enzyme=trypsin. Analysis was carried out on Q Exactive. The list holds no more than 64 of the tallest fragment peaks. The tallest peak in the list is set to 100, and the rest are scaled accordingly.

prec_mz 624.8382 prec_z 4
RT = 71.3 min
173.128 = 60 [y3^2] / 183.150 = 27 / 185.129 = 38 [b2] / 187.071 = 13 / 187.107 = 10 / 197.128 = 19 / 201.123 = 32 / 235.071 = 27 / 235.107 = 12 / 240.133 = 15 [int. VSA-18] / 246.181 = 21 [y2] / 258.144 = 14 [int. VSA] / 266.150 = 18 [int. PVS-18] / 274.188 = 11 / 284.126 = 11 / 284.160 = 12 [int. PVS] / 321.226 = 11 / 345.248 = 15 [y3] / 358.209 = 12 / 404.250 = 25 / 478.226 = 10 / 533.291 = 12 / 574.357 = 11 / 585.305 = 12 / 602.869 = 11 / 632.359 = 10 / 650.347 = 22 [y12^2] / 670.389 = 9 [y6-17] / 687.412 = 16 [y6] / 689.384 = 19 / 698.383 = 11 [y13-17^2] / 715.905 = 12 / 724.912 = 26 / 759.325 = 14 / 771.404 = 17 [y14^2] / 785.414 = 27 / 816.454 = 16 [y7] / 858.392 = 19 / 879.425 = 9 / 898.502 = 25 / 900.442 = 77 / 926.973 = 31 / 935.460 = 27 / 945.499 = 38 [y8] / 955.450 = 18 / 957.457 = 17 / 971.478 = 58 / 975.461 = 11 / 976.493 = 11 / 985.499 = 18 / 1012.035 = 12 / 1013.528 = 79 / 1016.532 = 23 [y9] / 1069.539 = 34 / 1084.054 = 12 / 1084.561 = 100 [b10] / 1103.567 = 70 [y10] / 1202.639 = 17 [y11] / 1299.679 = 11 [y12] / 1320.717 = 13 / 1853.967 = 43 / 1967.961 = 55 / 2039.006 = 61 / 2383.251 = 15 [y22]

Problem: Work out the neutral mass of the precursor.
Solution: Mass (neutral) 2495.324 Da, computed as (m/z − 1.00728) × 4.

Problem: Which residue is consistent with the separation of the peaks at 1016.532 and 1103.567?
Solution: Measured gap 87.035 versus residue mass 87.032: a match to serine (S).

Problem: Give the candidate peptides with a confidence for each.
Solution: IADSLLRGEELPVSAEEARDVVK
Match confidence: very strong